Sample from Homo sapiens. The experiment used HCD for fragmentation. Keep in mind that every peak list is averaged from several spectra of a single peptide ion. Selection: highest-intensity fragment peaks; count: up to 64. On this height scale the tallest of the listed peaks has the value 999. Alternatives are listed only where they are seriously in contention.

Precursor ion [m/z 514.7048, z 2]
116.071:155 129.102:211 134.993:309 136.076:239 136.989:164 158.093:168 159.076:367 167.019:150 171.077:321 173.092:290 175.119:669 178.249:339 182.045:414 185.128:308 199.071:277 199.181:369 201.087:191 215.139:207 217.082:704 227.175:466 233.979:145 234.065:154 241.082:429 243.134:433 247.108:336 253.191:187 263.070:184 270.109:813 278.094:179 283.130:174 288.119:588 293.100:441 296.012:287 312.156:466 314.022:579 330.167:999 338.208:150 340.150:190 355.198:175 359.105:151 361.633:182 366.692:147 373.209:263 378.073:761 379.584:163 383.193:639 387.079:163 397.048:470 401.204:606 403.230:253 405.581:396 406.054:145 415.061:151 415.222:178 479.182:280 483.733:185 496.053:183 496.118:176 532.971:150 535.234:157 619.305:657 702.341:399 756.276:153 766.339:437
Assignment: DM[+15.9949]M[+15.9949]SEIDR [90%]
Modifications: oxidation on M2 and oxidation on M3
Chemical formula: C38H65N11O18S2
Monoisotopic mass: 1027.3950 Da
Share of listed intensity explained: 15%
Protein match: Calmodulin-like protein 3 (CALML3, P27482)
Location: 51-58
Organism: Homo sapiens
Order taken from the database: D1-M2, S4-E5, I6-D7
Assigned peaks:
116.071 155 unassigned
129.102 211 unassigned
134.993 309 unassigned
136.076 239 unassigned
136.989 164 unassigned
158.093 168 y1-17
159.076 367 unassigned
167.019 150 unassigned
171.077 321 unassigned
173.092 290 unassigned
175.119 669 y1
178.249 339 unassigned
182.045 414 unassigned
185.128 308 unassigned
199.071 277 b2-64
199.181 369 unassigned
201.087 191 unassigned
215.139 207 unassigned
217.082 704 unassigned
227.175 466 unassigned
233.979 145 unassigned
234.065 154 unassigned
241.082 429 unassigned
243.134 433 unassigned
247.108 336 unassigned
253.191 187 unassigned
263.070 184 b2
270.109 813 unassigned
278.094 179 unassigned
283.130 174 unassigned
288.119 588 unassigned
293.100 441 unassigned
296.012 287 unassigned
312.156 466 unassigned
314.022 579 unassigned
330.167 999 unassigned
338.208 150 unassigned
340.150 190 unassigned
355.198 175 unassigned
359.105 151 unassigned
361.633 182 unassigned
366.692 147 unassigned
373.209 263 unassigned
378.073 761 unassigned
379.584 163 unassigned
383.193 639 unassigned
387.079 163 unassigned
397.048 470 unassigned
401.204 606 unassigned
403.230 253 y3
405.581 396 unassigned
406.054 145 unassigned
415.061 151 unassigned
415.222 178 unassigned
479.182 280 unassigned
483.733 185 unassigned
496.053 183 unassigned
496.118 176 unassigned
532.971 150 unassigned
535.234 157 unassigned
619.305 657 y5
702.341 399 y6-64
756.276 153 unassigned
766.339 437 y6